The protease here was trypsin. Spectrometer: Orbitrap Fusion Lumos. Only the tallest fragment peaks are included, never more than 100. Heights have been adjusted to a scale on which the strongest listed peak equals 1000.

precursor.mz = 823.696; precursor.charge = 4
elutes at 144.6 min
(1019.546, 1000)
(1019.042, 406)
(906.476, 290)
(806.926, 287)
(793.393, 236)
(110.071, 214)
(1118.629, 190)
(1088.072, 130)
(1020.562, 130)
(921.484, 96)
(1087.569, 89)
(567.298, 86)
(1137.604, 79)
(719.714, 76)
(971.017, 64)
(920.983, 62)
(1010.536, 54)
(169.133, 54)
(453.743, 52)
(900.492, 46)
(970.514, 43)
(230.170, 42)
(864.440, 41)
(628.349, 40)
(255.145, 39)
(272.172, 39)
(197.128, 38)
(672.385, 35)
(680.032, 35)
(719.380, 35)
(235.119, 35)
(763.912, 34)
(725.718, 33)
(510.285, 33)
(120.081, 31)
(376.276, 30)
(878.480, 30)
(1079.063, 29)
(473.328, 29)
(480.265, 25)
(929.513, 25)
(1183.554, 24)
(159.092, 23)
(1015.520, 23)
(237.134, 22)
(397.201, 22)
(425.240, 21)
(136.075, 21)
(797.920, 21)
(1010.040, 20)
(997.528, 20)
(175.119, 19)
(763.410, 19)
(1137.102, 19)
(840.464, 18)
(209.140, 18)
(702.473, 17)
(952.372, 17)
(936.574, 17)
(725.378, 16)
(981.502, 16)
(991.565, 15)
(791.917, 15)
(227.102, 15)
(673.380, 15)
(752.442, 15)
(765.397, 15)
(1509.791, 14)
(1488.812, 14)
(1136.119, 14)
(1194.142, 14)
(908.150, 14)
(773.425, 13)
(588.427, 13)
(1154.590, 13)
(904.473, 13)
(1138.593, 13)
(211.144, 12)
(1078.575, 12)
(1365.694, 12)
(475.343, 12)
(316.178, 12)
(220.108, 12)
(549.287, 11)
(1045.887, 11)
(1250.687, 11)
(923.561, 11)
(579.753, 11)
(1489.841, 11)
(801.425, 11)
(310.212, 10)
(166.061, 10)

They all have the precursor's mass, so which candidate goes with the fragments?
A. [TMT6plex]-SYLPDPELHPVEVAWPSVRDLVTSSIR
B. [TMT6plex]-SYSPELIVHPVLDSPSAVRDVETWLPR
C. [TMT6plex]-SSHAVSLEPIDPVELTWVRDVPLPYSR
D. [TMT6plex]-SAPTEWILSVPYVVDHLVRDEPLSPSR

B, peptide [TMT6plex]-SYSPELIVHPVLDSPSAVRDVETWLPR. b and y ions that find a matching peak: 4 for A, 22 for B, 5 for C and 2 for D.

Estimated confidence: 0.99
Interpreted peaks: y18²⁺ at 1019.04, b6 at 906.48, y14²⁺ at 806.93, b5 at 793.39, imm(H) at 110.07, b8 at 1118.63, y19²⁺ isotope at 1088.07, y16²⁺ isotope at 921.48, y19²⁺ at 1087.57, b3 at 567.30, y17²⁺ isotope at 971.02, y16²⁺ at 920.98, y18-NH3²⁺ at 1010.54, internal PV-CO at 169.13, y7 at 900.49, y17²⁺ at 970.51, intact tag at 230.17, y15²⁺ at 864.44, b9²⁺ at 628.35, y2-NH3 at 255.15, y2 at 272.17, internal PV at 197.13, y5 at 672.39, internal HP at 235.12, y13²⁺ isotope at 763.91, y19³⁺ isotope at 725.72, a6 at 878.48, y19-NH3²⁺ at 1079.06, b2 at 480.27, imm(W) at 159.09, y8 at 1015.52, internal VH at 237.13, internal PVLD at 425.24, imm(Y) at 136.08, y14-H2O²⁺ at 797.92, y18-H2O²⁺ at 1010.04, y1 at 175.12, y13²⁺ at 763.41, y20²⁺ at 1137.10, b13²⁺ at 840.46, internal VH-CO at 209.14, y19³⁺ at 725.38, internal PE at 227.10, a5 at 765.40, y9-NH3 at 1154.59, internal LP at 211.14, y19-H2O²⁺ at 1078.58, b3-H2O at 549.29, y6 at 801.43, internal PVL at 310.21